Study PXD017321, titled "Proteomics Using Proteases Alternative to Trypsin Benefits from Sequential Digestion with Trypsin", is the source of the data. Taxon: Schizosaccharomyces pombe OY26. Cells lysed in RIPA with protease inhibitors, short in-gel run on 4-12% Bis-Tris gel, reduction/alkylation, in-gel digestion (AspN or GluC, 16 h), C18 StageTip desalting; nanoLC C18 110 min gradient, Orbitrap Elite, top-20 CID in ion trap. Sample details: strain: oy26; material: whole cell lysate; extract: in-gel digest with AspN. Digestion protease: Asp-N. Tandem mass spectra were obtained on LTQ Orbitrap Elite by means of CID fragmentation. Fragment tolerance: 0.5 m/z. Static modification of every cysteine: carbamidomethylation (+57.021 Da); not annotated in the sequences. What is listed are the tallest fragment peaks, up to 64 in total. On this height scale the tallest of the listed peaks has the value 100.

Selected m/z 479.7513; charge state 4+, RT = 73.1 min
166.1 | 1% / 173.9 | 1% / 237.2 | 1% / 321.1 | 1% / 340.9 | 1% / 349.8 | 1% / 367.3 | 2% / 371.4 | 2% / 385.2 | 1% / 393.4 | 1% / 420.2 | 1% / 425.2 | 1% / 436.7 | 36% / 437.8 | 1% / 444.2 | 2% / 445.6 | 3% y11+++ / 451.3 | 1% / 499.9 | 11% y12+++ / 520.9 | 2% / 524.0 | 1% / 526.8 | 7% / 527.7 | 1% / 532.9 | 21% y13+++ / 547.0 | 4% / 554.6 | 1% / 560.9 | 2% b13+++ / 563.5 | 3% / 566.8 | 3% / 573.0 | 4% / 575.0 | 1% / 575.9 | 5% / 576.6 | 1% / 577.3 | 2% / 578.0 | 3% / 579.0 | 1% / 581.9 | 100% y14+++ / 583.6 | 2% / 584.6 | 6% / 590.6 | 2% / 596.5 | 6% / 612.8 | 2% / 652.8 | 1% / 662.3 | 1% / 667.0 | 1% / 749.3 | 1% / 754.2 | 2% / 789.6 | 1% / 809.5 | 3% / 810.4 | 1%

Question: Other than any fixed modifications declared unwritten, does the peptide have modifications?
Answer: Yes, it is modified: acetylation on the N-terminus.

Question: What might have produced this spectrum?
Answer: (ac)-MFVYKRDGRQEKVAF
ID confidence: very strong

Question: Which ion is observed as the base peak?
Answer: Peak at m/z 581.9, assigned y14+++: the last 14 residues (FVYKRDGRQEKVAF), charge 3+.

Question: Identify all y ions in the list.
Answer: y11, y12, y13 and y14.

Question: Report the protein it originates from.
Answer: Ribonucleoside-diphosphate reductase large chain (cdc22, P36602), residues 1 to 15.

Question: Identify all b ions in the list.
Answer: b13.